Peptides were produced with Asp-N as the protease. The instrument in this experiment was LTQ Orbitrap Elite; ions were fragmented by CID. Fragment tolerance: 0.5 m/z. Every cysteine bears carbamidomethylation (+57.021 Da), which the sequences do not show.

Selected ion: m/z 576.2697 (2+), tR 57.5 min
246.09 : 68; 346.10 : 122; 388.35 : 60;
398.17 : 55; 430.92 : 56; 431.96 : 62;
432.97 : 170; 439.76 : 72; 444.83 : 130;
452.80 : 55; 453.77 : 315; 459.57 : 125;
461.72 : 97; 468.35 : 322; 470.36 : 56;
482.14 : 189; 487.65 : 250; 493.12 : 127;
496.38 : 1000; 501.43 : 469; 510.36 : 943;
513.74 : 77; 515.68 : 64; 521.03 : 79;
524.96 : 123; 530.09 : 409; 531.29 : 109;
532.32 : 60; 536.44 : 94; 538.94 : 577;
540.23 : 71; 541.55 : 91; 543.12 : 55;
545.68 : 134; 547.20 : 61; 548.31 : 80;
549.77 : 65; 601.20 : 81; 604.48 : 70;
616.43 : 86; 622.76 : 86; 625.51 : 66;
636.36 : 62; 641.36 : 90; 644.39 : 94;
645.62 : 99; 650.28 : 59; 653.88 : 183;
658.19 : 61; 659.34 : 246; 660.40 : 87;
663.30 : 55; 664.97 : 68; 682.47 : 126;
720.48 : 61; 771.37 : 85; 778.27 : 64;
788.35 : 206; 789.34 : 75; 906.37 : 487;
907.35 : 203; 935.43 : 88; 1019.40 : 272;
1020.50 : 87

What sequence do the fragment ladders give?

Neutral precursor mass: 1150.525 Da, from m/z 576.2697 at charge 2+.

The y series is read from the C-terminus and starts from water plus a proton (19.018):
y 246.09: +227.07 = possibly A + R, or K/Q + V, or L/I + N (order not shown)
y 530.09: +284.00 = possibly F + H, or H + M(+15.99), or K/Q + R (order not shown)
y 659.34: +129.25 = E
y 788.35: +129.01 = E
y 935.43: +147.08 = F
Going from the last y ion to the whole peptide (MH+): 216.10 = possibly D + T, or E + S (order not shown)

From a start of one proton (1.007), the b ions read from the N-terminal end:
b 493.12: +492.11 = residues not identified by this step
b 778.27: +285.15 = possibly E + R, or V + W (order not shown)
b 906.37: +128.10 = K/Q
b 1019.40: +113.03 = L/I
From: last b ion; to: whole peptide (MH+ - H2O); difference: 114.12 = a mass that would fit N, or G + G

Given the precursor mass, the b ion at 778.27 and the y ion at 530.09 break bonds that are 155.82 apart: R

What the steps support is <216.10>FEER(K/Q)L<114.12>; they leave the rest open. Mass does not tell L from I, so L stands for either.

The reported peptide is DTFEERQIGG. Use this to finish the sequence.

Gap 216.10 -> DT (216.075)
Gap 114.12 -> GG (114.043)
The peptide's calculated mass is 1150.525 Da.

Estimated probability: 99%
Peak annotations:
* 510.36 = b8^2+
* 538.94 = b9^2+
* 906.37 = b7
* 530.09 = y5
* 468.35 = y8^2+
* 453.77 = b7^2+
* 1019.40 = b8
* 659.34 = y6
* 788.35 = y7
* 907.35 = b7 isotope
* 493.12 = b4
* 346.10 = b3-H2O
* 935.43 = y8
* 660.40 = y6 isotope
* 1020.50 = b8 isotope
* 789.34 = y7 isotope
* 246.09 = y3
* 778.27 = b6